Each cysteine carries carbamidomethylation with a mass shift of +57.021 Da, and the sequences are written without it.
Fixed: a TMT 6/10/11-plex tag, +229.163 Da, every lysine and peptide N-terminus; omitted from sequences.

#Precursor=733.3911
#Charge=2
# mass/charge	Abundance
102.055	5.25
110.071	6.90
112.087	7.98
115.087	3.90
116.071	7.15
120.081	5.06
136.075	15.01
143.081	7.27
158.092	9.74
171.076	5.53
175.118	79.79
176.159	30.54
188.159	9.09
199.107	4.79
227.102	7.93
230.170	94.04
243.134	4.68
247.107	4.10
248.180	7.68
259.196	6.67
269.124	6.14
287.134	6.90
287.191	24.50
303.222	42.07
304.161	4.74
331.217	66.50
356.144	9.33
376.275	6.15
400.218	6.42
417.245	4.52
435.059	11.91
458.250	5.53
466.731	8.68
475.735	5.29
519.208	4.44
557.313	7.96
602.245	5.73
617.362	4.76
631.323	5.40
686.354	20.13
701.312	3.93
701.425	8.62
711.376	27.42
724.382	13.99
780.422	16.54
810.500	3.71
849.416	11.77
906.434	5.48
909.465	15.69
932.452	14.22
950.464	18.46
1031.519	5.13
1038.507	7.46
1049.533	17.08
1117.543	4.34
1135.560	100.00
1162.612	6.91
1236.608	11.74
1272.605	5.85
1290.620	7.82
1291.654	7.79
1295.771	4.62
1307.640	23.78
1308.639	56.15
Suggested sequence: TPEEYTVLER, 0.99
PTMs: only the fixed ones; Mass error: +0.9 ppm; Intensity explained: 66%; Source protein: Isoleucine--tRNA ligase, cytoplasmic (NEMVEDRAFT_v1g168885, A7SCA3); Protein positions: 257-266; Precursor neutral mass: 1464.768 Da; Stretches of unproven order: none
Peaks accounted for:
mz,ion
175.118,y1
304.161,y2
417.245,y3
617.362,y5
780.422,y6
909.465,y7
1038.507,y8
1135.560,y9
331.217,b1
557.313,b3
686.354,b4
849.416,b5
950.464,b6
1049.533,b7
1162.612,b8
1291.654,b9
158.092,y1-17
287.134,y2-17
400.218,y3-17
1117.543,y9-18
932.452,b6-18
1031.519,b7-18
303.222,a1
724.382,parent-18^2+
199.107,int PE-28
227.102,int PE
243.134,int LE
356.144,int PEE
519.208,int PEEY
102.055,Imm-E
112.087,Imm-R-17
136.075,Imm-Y
230.170,cleaved tag

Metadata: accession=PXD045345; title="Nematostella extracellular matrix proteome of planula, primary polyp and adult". The origin of the sample is Nematostella vectensis. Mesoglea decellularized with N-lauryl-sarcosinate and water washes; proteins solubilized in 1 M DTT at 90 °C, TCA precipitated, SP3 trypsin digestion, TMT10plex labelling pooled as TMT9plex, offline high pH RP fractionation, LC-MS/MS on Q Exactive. Experimental condition: material: decellularized mesoglea (extracellular matrix). Enzyme: trypsin. Instrument of acquisition: Q Exactive.